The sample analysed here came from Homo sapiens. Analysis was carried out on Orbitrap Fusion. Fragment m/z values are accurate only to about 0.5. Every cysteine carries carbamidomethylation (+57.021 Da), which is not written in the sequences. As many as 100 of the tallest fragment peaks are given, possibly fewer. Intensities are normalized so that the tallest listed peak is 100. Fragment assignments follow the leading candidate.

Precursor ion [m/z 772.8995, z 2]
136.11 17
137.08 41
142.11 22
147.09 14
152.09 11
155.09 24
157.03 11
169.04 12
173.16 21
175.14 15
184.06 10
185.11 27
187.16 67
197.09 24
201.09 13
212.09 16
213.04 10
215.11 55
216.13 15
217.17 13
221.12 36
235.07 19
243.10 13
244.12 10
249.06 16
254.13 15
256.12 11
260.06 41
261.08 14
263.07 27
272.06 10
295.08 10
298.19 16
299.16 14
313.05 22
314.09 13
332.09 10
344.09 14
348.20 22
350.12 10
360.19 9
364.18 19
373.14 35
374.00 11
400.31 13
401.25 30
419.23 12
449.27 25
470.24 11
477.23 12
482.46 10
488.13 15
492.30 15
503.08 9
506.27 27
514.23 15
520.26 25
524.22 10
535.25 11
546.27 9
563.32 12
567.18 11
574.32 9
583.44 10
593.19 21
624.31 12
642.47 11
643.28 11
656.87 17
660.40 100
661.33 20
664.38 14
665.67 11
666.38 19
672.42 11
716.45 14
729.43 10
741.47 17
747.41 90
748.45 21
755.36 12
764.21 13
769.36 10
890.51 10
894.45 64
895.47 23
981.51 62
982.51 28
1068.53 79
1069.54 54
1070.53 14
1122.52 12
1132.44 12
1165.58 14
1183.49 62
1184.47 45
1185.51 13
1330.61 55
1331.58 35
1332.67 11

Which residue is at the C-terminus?
Lysine (K).

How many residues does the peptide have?
It has 14 residues.

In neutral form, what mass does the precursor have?
That works out to 1543.784 Da: (m/z − 1.00728) × 2.

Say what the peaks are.
155.09,y1
348.20,y3
449.27,y4
563.32,y5
660.40,y6
747.41,y7
894.45,y8
981.51,y9
1068.53,y10
1183.49,y11
1330.61,y12
716.45,y13²⁺
215.11,b2
477.23,b4
137.08,y1-H2O
729.43,y7-H2O
1165.58,y11-H2O
197.09,b2-H2O
344.09,b3-H2O
187.16,a2
546.27,b5-H2O or y5-NH3
661.33,y6 iso1
748.45,y7 iso1
895.47,y8 iso1
1069.54,y10 iso1
1184.47,y11 iso1
1331.58,y12 iso1

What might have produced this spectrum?
1. LTFDSSFSPNTGK(+8.01)K(+8.01), very high

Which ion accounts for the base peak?
m/z: 660.40 | Ion: y6 | Description: the last 6 residues (PNTGKK), charge 1+